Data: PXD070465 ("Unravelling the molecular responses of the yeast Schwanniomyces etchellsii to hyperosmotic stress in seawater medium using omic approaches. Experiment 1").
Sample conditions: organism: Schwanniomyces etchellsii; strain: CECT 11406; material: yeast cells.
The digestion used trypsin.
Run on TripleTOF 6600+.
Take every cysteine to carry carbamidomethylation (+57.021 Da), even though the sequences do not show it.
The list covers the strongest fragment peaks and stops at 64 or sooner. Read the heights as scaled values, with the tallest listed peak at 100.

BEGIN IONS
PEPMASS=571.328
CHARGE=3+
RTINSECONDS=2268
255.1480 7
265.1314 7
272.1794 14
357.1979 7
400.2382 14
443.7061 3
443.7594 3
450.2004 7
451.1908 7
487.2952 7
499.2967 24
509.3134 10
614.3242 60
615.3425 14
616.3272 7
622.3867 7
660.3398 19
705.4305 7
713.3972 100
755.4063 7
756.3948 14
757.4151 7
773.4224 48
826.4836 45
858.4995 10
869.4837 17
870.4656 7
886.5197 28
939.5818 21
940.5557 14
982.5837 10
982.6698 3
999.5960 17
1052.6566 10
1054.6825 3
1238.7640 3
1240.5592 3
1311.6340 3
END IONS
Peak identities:
713.40 → y_6
614.32 → y_5
773.42 → b_7
826.48 → y_7
886.52 → b_8
499.30 → y_4
939.58 → y_8
660.34 → b_6
869.48 → b_8-NH3
999.60 → b_9
400.24 → y_3
756.39 → b_7-NH3
1052.66 → y_9
982.58 → b_9-NH3
255.15 → y_2-NH3
357.20 → y_6++
450.20 → b_4
755.41 → b_7-H2O
Call: YTANPLLLIVDVQPR
Estimated confidence: 0.99
Modifications: none | Molecular formula: C79H130N20O22 | Intensity explained: 76% | Precursor neutral mass: 1710.962 Da | Residues whose order the peaks leave open: Y1-N4, P5-L6, Q13-R15